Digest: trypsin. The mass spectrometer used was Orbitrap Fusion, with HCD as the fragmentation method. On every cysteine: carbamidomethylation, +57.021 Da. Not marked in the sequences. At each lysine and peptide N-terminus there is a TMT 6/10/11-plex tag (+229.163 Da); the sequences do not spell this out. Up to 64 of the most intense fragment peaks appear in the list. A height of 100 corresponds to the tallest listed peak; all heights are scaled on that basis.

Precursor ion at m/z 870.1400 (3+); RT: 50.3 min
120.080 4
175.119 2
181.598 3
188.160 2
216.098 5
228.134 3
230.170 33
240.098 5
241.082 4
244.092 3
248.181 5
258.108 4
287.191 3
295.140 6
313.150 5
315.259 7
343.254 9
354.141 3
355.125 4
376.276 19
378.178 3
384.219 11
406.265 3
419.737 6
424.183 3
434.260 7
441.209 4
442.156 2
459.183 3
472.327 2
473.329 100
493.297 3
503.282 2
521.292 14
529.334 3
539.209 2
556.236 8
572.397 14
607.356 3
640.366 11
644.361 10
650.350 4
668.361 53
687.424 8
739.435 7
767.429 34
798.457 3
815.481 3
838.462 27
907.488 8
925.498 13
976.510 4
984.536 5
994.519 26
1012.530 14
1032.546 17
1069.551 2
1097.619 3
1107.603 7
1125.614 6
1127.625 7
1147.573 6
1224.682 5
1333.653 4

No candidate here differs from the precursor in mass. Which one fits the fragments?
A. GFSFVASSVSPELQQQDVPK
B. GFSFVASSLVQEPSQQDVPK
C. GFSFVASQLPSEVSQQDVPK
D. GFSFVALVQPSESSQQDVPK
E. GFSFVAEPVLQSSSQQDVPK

B, i.e. GFSFVASSLVQEPSQQDVPK. The number of matched b and y ions is 13 for A, 16 for B, 12 for C, 11 for D and 11 for E.

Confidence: 0.99
Labelled peaks:
473.329,y2
668.361,b4
767.429,b5
230.170,cleaved tag
838.462,b6
994.519,b8-H2O
376.276,y1
1012.530,b8
572.397,y3
521.292,b3
925.498,b7
640.366,a4
556.236,int PSQQD
687.424,y4
907.488,b7-H2O
739.435,a5
1127.625,y8
1107.603,b9-H2O
434.260,b2
1125.614,b9
295.140,int PSQ-H2O
240.098,int QE-H2O
216.098,int SQ
984.536,a8
1224.682,b10
313.150,int PSQ
441.209,int PSQQ
650.350,b4-H2O
258.108,int QE
120.080,immonium F
406.265,a2
815.481,y5
1097.619,a9
228.134,int VQ
244.092,int QD
798.457,y5-NH3
287.191,b1
493.297,a3
459.183,int SQQD
503.282,b3-H2O